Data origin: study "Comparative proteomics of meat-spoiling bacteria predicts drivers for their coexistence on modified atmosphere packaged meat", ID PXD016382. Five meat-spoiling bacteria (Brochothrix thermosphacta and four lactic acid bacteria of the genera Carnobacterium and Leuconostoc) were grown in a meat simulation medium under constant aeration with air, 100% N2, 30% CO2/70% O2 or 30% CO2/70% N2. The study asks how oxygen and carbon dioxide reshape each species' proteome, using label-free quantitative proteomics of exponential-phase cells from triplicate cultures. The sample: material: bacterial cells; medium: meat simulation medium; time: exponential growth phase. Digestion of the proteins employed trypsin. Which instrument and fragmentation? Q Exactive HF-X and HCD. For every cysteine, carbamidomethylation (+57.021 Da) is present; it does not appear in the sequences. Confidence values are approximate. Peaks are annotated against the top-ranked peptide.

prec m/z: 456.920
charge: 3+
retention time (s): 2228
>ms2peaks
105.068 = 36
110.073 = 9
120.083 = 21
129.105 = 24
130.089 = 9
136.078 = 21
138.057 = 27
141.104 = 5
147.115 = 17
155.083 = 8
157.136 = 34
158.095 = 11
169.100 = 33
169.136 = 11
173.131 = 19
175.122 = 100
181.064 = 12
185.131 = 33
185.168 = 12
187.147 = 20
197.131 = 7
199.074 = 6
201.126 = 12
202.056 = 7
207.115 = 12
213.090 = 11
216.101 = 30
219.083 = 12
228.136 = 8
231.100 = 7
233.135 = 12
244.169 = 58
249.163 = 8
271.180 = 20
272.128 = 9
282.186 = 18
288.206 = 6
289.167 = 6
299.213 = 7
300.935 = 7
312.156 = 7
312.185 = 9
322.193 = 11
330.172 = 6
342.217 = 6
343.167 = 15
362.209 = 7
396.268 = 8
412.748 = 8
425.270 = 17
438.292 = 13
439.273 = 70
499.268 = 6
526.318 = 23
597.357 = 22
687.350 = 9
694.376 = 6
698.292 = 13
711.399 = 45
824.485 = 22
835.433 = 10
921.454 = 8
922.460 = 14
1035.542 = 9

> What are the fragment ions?
175.122: y1 +R
312.185: y2 +H
425.270: y3 +L
526.318: y4 +T
597.357: y5 +A
711.399: y6 +N
824.485: y7 +I
412.748: y7++
216.101: b2 +SQ
158.095: y1-NH3
694.376: y6-NH3
199.074: b2-NH3
330.172: internal ETV
110.073: imm(H)

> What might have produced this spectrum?
SQETVINATLHR
Chance of being right: 0.99
Also possible: -
Probable second peptide in the scan: IAM[+15.9949]LSFSTHGSAK [z=3] - y1 147.115, b2 185.131, y4 362.209, y5 499.268, y7 687.350, y9 921.454